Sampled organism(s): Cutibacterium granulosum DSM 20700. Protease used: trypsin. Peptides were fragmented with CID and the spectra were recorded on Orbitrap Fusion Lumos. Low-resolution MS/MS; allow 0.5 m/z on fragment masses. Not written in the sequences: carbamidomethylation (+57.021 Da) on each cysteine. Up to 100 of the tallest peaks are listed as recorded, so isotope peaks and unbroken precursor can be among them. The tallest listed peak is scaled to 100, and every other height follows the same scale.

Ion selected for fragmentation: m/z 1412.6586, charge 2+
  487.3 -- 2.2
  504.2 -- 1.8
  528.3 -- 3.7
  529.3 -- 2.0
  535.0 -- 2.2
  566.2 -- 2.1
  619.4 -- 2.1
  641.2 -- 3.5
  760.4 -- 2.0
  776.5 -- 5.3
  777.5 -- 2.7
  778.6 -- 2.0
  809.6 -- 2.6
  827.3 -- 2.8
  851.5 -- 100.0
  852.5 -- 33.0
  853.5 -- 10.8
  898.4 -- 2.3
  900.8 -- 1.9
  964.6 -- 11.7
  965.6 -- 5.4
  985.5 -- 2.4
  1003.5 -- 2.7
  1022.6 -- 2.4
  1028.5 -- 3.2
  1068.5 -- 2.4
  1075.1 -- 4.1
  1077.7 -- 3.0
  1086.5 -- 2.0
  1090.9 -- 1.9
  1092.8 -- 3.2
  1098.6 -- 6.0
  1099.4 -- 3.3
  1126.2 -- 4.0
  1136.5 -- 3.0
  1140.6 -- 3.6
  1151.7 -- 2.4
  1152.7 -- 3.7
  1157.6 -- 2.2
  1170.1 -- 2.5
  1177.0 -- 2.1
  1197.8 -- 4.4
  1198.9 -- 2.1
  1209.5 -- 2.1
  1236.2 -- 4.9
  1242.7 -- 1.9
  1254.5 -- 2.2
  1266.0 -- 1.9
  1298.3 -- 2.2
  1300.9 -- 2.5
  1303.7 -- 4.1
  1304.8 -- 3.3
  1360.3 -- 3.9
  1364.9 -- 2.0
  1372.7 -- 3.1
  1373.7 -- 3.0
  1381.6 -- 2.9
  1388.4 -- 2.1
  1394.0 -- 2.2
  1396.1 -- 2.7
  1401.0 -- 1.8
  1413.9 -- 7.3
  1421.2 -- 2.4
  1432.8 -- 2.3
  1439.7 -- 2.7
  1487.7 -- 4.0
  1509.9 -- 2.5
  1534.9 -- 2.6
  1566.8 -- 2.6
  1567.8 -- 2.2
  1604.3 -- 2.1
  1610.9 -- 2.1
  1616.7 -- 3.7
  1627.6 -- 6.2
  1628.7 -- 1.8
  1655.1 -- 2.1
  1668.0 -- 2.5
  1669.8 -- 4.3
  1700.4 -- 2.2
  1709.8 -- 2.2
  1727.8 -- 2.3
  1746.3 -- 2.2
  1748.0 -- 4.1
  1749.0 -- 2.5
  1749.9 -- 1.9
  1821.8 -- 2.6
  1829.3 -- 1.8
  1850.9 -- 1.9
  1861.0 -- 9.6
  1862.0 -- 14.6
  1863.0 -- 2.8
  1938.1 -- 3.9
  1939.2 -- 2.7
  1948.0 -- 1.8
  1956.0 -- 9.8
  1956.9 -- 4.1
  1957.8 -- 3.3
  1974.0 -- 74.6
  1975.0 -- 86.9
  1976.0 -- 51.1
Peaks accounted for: 528.3 is y4 | 851.5 is y7 +PLL | 964.6 is y8 +I | 1077.7 is y9 +L | 1126.2 is y20(2+) | 1372.7 is b13 | 1487.7 is b14 +D | 1616.7 is b15 +E | 1861.0 is b17 +ML | 1974.0 is b18 +I | 1850.9 is y16-H2O | 1956.0 is b18-H2O | 852.5 is y7 isotope | 965.6 is y8 isotope | 1373.7 is b13 isotope | 1956.9 is b18-H2O isotope | 1975.0 is b18 isotope
ID: EMSLIGMHGSLTDDEMLIPLLYCEG 0.90
Modified residues: only the fixed ones | Calculated mass: 2823.2839 Da | Mass error: +6.6 ppm | Share of listed intensity explained: 55% | Bond coverage: 8 of 24 | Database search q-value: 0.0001 | Measured neutral mass: 2823.303 Da